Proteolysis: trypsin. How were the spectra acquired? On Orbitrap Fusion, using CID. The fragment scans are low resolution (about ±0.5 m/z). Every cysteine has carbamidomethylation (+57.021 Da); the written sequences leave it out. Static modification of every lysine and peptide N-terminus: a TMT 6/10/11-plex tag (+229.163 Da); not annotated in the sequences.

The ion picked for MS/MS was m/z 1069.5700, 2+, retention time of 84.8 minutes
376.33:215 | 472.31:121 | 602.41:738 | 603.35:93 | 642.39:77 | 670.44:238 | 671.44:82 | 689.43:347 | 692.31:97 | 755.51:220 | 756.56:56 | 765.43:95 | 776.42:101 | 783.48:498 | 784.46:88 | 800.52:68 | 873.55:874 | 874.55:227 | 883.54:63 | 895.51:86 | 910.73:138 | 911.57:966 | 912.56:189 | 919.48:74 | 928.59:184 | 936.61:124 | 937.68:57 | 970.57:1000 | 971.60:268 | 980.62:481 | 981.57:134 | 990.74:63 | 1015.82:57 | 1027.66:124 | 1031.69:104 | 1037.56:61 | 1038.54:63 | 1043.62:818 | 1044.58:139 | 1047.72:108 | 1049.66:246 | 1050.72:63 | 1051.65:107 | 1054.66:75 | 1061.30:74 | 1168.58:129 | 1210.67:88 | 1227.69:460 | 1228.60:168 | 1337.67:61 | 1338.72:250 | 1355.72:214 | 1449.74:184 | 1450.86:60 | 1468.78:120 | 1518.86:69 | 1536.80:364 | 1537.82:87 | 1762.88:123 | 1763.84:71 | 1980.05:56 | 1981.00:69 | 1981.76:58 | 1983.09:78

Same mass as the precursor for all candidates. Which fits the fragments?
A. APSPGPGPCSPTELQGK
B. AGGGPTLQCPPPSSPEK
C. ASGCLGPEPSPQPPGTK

Answer: B

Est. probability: 0.99
Ion assignments:
ion	m/z
y1	376.33
b4	472.31
y3	602.41
y3 isotope	603.35
a6	642.39
b6	670.44
y4	689.43
a7	755.51
b7-H2O	765.43
y5	776.42
b7	783.48
b7 isotope	784.46
y6	873.55
y6 isotope	874.55
a8	883.54
y16-H2O^2+	910.73
b8	911.57
b8 isotope	912.56
y16^2+	919.48
y7	970.57
y7 isotope	971.60
a9	1043.62
y8-H2O	1049.66
y8-H2O isotope	1050.72
b9-NH3	1054.66
b10	1168.58
y9-NH3	1210.67
y9	1227.69
y9 isotope	1228.60
y10-H2O	1337.67
y10-NH3	1338.72
y10	1355.72
b13	1449.74
y11	1468.78
b14-H2O	1518.86
b14	1536.80
b14 isotope	1537.82
b16	1762.88